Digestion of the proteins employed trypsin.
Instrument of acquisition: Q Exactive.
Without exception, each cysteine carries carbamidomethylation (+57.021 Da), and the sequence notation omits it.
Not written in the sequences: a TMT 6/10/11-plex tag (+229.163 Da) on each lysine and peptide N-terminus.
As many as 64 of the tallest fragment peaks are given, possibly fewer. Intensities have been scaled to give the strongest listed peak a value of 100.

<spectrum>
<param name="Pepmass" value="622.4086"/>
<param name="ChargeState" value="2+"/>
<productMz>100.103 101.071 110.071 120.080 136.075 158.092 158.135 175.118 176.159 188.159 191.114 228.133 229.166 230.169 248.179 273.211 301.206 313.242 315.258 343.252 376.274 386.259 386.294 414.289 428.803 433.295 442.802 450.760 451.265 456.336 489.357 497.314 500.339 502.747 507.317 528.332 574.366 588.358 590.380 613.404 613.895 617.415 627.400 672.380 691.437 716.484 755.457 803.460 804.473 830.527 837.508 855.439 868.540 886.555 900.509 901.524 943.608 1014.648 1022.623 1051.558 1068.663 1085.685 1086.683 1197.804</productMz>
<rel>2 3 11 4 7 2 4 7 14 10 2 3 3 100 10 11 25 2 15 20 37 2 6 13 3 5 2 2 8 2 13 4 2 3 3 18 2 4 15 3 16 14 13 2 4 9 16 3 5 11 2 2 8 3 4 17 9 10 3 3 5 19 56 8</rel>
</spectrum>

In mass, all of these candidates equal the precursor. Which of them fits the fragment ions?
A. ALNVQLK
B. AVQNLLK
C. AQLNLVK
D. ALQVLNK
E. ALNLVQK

A; ALNVQLK. Series b and y, matched ions: 12 for A, 8 for B, 4 for C, 6 for D and 8 for E.

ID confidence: 0.99
Interpreted peaks:
Imm-Q: 101.071
cleaved tag: 230.169
a1: 273.211
b1: 301.206
y1: 376.274
a2: 386.294
b2: 414.289
y2: 489.357
a3: 500.339
b3: 528.332
parent-H2O 2+: 613.404
parent-NH3 2+: 613.895
y3: 617.415
b4: 627.400
y4: 716.484
b5: 755.457
y5: 830.527
b6: 868.540
y6: 943.608